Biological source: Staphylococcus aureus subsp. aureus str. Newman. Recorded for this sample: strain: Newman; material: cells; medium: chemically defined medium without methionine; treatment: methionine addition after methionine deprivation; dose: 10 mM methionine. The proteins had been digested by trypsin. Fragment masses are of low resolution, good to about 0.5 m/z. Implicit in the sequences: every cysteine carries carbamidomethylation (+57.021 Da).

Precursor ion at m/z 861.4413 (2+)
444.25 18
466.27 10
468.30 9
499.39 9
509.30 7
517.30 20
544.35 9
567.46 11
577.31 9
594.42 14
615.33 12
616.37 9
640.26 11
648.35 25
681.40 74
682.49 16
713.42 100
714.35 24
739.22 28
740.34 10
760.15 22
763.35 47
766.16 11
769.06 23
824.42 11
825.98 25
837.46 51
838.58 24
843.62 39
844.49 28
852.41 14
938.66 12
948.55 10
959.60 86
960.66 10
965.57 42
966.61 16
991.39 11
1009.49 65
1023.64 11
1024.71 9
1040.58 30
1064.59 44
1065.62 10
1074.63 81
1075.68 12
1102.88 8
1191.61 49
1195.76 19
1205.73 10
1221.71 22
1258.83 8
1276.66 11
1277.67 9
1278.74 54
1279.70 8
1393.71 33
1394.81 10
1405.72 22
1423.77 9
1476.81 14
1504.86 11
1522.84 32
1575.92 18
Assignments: y5 (517.30); y6 (616.37); y7 (713.42); y9 (959.60); y10 (1074.63); y11 (1221.71); y12 (1278.74); y13 (1393.71); y14 (1522.84); y15^2 (825.98); b4 (444.25); b6 (648.35); b7 (763.35); b9 (1009.49); b11 (1205.73); b12 (1276.66); b13 (1405.72); b14 (1476.81); b15 (1575.92); b9-18 (991.39); precursor-18^2 (852.41); y7 iso1 (714.35); y9 iso1 (960.66); y10 iso1 (1075.68); b12 iso1 (1277.67); y12 iso1 (1279.70); y13 iso1 (1394.81)
Proposed peptide: AKEDGFDVFPVAEAVK, near certain
PTMs: none | Theoretical neutral mass: 1720.8672 Da | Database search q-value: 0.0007 | Protein: Ketol-acid reductoisomerase (NADP(+)) (ilvC, A6QIQ2) | Protein's organism: Staphylococcus aureus | Observed mass: 1720.868 Da | Residues whose order the peaks leave open: V8-F9